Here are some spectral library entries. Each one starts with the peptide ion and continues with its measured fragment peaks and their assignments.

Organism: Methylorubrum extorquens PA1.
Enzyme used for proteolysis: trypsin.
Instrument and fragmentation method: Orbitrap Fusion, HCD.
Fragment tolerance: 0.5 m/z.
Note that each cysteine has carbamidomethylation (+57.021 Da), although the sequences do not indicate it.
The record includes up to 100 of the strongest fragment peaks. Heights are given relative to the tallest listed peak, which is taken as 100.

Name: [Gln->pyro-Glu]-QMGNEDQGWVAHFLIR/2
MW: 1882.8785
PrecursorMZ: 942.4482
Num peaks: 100
120.32 34 F immonium
129.13 44
175.06 68 y1
212.21 59
215.10 70 a2
216.14 36
217.99 62
227.09 40
246.18 55
260.94 30
272.08 44 a3
283.45 32
288.18 45 y2
301.14 31
314.02 30
325.23 35
328.19 55
341.50 38
357.14 31
364.42 27
369.02 56
414.26 32 b4
415.27 33
443.36 32
467.27 44
501.11 47
502.13 27
514.32 27
526.17 30 b5-NH3
527.38 50
528.70 31
543.17 100 b5
546.36 31
548.36 45 y4
594.35 34
605.11 56
605.79 31
613.64 28 y10++
633.42 33
641.14 65
644.72 35
645.68 31
646.45 38
649.27 73
663.56 75
671.26 27 y11++
683.42 41
685.58 79 y5
715.59 43
732.27 56
733.07 40
734.46 32
735.75 35
756.32 81 y6
757.39 53
786.49 57 b7
792.14 29
822.61 37
824.44 47
825.92 28
830.81 51
833.10 67
838.19 39
843.48 73
846.65 50
855.55 73 y7
856.64 54
870.56 38
886.90 29 y15++
891.73 76
893.34 43
922.19 48
924.33 33
938.65 59
953.94 34
979.45 43
992.95 42
997.45 55
1001.93 31
1019.93 27
1041.50 45 y8
1043.49 39
1044.90 34
1051.46 36
1052.41 47
1055.29 29
1057.07 38
1064.98 51
1070.29 29
1071.65 38
1073.95 37
1098.72 33 y9
1099.81 52
1110.19 32
1135.61 33
1142.65 50
1170.97 33
1318.81 29
1341.74 37 y11
1396.12 29
Est. probability: 0.99

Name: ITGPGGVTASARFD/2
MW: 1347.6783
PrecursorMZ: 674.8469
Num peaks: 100
120.23 8 F immonium
129.22 8
142.16 8
155.09 7
159.01 7
167.01 8
171.15 27
172.94 16
183.20 6
185.07 15
187.06 18
197.05 9
199.15 15
200.09 13
201.15 8
215.05 9
228.16 7
243.00 8
244.05 6
254.17 9 b3-H2O
262.12 10
266.22 7
269.12 14
329.07 11
330.86 8
340.15 14
347.21 9
352.11 7
356.76 16
368.20 19
375.24 18
396.16 9
407.24 7
418.55 6
419.38 8 y3-H2O
438.26 7
441.13 13
466.36 11
469.14 22
476.36 6
482.75 8
487.21 8
508.12 15
509.18 9
525.36 6
531.32 7
534.71 11
536.25 11
539.26 52 y11++
540.07 9
541.02 8
547.57 11
548.33 10
564.41 9 b7-H2O
568.05 57 y12++
583.35 38
585.06 7
595.40 22 y5
596.33 6 y5 iso1
609.31 7
631.34 14
634.00 10
643.42 7
646.28 20
647.38 7
657.15 7
665.85 20 prec-H2O++
666.46 34
669.81 29
712.52 7
715.29 7
719.13 9
757.50 7
763.06 12
765.21 13
767.47 100 y7
768.34 16 y7 iso1
769.49 7
784.19 7
791.26 33
792.08 9
797.32 7
805.17 6
807.46 7
855.76 31
856.56 10
861.42 14
866.39 13 y8
880.66 13
912.56 20 b11
923.53 9 y9
924.55 8
956.71 10
974.60 12
980.53 12 y10
981.54 6 y10 iso1
1060.31 7
1077.64 19 y11
1087.84 6
1134.72 16 y12
Est. probability: 0.99